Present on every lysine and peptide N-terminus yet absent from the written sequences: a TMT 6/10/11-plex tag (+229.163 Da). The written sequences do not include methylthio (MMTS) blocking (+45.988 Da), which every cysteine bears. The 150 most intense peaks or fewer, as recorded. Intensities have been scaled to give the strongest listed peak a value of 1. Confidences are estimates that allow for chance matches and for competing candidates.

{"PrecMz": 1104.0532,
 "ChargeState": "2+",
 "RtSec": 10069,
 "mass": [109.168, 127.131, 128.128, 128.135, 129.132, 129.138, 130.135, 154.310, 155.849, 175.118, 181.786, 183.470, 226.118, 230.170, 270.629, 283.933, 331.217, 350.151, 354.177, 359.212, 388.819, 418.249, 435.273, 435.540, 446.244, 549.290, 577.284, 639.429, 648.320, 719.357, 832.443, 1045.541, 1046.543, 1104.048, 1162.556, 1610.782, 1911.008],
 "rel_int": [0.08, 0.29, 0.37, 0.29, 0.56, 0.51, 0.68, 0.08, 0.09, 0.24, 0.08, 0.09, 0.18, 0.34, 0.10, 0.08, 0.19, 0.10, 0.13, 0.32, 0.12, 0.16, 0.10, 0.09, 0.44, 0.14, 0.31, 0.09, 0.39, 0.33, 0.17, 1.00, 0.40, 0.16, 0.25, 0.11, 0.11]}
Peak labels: 175.118 [y1 +R]; 435.273 [y3 +LF]; 1045.541 [y8]; 359.212 [b1 +E]; 446.244 [b2 +S]; 577.284 [b3 +M]; 648.320 [b4 +A]; 719.357 [b5 +A]; 832.443 [b6 +L]; 1162.556 [b9 +QSD]; 331.217 [a1]; 418.249 [a2]; 549.290 [a3]; 1104.048 [parent++]; 226.118 [PQ internal]; 354.177 [PQQ internal]; 230.170 [cleaved tag]; 127.131 [reporter]; 128.128 [reporter]; 128.135 [reporter]; 129.132 [reporter]; 129.138 [reporter]; 130.135 [reporter]; 1046.543 [y8 isotope]
Match: ESMAALQSDPQQQELFR
Confidence in the match: very strong, 99%
Formula: C91[13C]4H152N25[15N]O32S | Error: +1.2 ppm | From protein: Very long-chain specific acyl-CoA dehydrogenase, mitochondrial (ACADVL, G1TLK9) | Location: 615-631 | Organism: Oryctolagus cuniculus | Neutral mass: 2206.092 Da

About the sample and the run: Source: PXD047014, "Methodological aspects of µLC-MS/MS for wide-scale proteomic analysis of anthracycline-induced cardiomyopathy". Species sampled: Oryctolagus cuniculus. LV myocardium lysed in SDC/urea, TCEP/MMTS, acetone precipitation, Lys-C/trypsin digestion, TMT 10-plex labelling and pooling, high-pH reversed-phase fractionation, microflow (HALO C18, 1 mm) or nanoflow LC on Q Exactive Plus, positive mode MS2. Experimental condition: strain: New Zealand White; material: left ventricular myocardium; tmt channels: daunorubicin-treated and saline control, 3 animals each. Proteins were digested with trypsin. Fragment ions were generated by HCD.